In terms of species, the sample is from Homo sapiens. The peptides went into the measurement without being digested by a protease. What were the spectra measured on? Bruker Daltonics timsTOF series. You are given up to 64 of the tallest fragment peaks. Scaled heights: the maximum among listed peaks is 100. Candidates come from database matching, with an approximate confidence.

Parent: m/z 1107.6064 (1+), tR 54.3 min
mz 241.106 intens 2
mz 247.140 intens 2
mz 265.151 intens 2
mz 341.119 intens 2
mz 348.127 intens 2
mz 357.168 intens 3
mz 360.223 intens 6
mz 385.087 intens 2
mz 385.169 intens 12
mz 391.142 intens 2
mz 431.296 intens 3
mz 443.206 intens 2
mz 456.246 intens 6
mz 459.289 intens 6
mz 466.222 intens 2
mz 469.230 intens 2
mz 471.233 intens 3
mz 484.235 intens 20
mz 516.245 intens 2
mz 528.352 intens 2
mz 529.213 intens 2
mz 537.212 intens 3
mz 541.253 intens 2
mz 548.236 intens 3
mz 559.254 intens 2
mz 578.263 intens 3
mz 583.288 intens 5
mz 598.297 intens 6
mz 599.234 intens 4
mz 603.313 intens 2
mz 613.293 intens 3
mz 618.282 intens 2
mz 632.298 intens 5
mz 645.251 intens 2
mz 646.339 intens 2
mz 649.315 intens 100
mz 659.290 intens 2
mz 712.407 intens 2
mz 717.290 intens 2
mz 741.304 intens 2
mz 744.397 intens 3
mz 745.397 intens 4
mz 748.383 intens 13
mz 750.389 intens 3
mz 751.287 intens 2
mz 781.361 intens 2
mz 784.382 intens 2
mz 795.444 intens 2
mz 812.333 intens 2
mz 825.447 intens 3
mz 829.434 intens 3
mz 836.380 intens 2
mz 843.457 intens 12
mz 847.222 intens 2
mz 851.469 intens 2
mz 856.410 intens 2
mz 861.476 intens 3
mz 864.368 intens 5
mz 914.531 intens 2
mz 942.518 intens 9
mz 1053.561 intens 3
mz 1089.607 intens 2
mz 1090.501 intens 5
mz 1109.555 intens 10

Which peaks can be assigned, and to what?
y2 265.151 | y6 649.315 | y7 748.383 | y8 861.476 | b2 247.140 | b3 360.223 | b4 459.289 | b8 843.457 | b9 942.518 | b8-18 825.447 | a4 431.296 | a9 914.531 | parent-18 1089.607 | internal PTGE 385.169 | internal PTGEV 484.235

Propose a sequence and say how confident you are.
VFLVPTGEVF (0.99)

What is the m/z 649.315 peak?
m/z 649.315 is labelled y6, which refers to the last 6 residues (PTGEVF), charge 1+.

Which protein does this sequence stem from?
Bridge-like lipid transfer protein family member 3A (BLTP3A, Q6BDS2), residues 1387 to 1396.

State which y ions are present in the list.
y2, y6, y7 and y8.

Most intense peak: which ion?
m/z: 649.315 | Ion: y6 | Description: the last 6 residues (PTGEVF), charge 1+